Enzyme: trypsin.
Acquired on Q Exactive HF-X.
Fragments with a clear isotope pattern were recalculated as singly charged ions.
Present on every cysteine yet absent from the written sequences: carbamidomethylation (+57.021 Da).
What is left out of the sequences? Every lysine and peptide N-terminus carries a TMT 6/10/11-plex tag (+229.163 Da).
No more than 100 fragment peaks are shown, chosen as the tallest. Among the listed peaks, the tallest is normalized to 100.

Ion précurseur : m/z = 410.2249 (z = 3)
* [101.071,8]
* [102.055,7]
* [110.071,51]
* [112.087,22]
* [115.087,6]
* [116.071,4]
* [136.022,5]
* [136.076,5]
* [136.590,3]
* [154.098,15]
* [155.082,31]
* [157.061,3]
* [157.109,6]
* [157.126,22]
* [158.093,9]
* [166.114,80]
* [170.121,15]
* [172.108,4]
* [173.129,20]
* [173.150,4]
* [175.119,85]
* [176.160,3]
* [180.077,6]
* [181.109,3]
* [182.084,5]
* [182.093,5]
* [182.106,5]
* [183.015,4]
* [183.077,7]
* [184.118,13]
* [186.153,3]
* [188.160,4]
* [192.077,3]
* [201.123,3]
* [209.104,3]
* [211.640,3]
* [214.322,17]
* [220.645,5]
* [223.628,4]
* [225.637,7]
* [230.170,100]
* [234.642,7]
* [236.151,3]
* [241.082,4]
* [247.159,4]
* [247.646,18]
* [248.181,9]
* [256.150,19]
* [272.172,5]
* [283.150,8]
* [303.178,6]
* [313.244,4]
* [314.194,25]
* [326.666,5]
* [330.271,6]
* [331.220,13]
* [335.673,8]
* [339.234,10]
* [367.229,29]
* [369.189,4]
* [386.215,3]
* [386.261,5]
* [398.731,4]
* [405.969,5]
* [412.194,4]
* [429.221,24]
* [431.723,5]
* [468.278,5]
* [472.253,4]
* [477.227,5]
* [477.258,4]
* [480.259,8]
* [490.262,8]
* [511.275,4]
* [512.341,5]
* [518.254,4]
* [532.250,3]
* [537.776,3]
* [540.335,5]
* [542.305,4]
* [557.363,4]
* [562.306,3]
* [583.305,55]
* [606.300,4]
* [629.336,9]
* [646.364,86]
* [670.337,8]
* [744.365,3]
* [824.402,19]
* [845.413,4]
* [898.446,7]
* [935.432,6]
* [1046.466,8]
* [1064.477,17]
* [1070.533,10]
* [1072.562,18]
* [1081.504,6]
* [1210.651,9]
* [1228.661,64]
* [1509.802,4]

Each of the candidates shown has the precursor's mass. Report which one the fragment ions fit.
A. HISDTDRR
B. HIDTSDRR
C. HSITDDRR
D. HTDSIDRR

D

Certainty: near certain, 99%
Peak annotations: cleaved tag (230.170), y5 (646.364), y1 (175.119), y2 2+ (166.114), p (1228.661), b3 (583.305), immonium H (110.071), b1 (367.229), y2-NH3 (314.194), y3-NH3 (429.221), immonium R-NH3 (112.087), SI-CO internal (173.129), y2 (331.220), b1 2+ (184.118), a1 (339.234), y1-NH3 (158.093), y5-NH3 (629.336), b3-H2O 2+ (283.150), b4 (670.337), b4 2+ (335.673), b2 2+ (234.642), b6 (898.446), b2-H2O 2+ (225.637), y1-H2O (157.109), b2 (468.278), y7 2+ (431.723), b4-H2O 2+ (326.666), y4-NH3 (542.305), y7-NH3 (845.413), SIDR internal (472.253), y3 2+ (223.628), SI internal (201.123), y6-NH3 (744.365)